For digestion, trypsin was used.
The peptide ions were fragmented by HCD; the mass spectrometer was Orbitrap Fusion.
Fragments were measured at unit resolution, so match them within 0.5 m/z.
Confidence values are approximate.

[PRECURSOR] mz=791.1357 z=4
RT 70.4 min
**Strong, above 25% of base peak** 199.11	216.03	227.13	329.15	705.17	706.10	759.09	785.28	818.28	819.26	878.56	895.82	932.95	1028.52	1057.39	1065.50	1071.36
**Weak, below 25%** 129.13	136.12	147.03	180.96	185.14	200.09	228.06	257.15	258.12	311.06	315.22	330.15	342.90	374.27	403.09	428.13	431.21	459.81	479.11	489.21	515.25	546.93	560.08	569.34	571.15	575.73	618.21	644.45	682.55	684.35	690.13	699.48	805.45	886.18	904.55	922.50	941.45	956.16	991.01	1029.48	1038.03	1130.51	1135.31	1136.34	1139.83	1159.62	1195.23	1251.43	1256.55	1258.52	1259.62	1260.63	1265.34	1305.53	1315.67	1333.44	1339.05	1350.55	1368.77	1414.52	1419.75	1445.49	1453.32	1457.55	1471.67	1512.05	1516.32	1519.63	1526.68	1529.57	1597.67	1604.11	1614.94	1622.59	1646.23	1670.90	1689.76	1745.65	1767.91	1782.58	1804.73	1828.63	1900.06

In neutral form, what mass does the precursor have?
Neutral mass: 3160.514 Da; formula: (m/z − 1.00728) × 4.

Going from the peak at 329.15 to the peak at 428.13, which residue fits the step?
The spacing comes out at 98.98. That corresponds to valine (V), residue mass 99.07.

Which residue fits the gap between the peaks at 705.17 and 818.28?
The step is 113.11; leucine or isoleucine (L/I) has residue mass 113.08 and matches it.

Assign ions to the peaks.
{"147.03": "y1", "374.27": "y3", "489.21": "y4", "618.21": "y5", "705.17": "y6", "818.28": "y7", "1597.67": "y14", "1038.03": "y18^2", "1130.51": "y20^2", "216.03": "b2", "329.15": "b3", "428.13": "b4", "515.25": "b5", "1057.39": "b19^2", "257.15": "y2-H2O", "311.06": "b3-H2O", "129.13": "y1-H2O or y2-H2O^2", "819.26": "y7 iso1"}

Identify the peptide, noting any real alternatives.
SQLVSQMEAIPHKDTMTESMVLSEDVQK (0.99)

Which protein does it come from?
Unconventional myosin-Va (XELAEV_18020637mg, A0A974D852), residues 1271 to 1298.

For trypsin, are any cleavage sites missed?
1; cleavage was missed after K13.